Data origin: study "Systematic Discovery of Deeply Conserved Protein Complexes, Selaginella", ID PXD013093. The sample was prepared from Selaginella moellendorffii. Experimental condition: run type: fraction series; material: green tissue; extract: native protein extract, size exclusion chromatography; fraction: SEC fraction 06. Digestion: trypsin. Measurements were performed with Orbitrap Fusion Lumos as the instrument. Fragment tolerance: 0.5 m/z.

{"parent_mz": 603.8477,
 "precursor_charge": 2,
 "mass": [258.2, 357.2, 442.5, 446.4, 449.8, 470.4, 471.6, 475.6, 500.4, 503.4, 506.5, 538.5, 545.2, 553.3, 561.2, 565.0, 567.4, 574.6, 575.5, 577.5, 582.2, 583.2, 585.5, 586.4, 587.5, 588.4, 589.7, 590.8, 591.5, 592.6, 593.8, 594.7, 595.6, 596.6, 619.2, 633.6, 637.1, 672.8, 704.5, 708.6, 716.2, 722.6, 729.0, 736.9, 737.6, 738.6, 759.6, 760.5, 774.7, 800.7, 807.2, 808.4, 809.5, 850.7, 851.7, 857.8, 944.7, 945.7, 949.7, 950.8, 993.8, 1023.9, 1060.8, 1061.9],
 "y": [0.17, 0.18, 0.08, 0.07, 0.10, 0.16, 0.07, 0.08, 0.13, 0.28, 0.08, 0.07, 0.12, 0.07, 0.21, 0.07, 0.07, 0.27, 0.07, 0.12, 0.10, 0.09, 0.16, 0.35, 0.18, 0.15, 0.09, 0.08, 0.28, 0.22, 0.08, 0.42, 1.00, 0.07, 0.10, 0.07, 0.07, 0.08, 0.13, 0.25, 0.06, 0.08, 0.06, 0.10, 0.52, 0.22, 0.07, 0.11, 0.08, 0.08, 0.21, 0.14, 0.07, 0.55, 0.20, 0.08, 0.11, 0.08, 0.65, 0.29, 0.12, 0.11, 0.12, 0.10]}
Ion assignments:
258.2 b2
357.2 b3
442.5 a4
446.4 y4
470.4 b4
475.6 y9^2
503.4 y5
574.6 y6
575.5 y6 M+1
594.7 precursor-H2O^2
633.6 b5
704.5 b6
737.6 y7
738.6 y7 M+1
850.7 y8
851.7 y8 M+1
949.7 y9
950.8 y9 M+1
1060.8 b10
1061.9 b10 M+1
Candidates, best first:
* WAVLYAGSLVK (prob. 99%)
Modifications: none; Calculated mass: 1205.6808 Da; Share of listed intensity explained: 44%; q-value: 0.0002; Organism: Selaginella moellendorffii; Precursor neutral mass: 1205.681 Da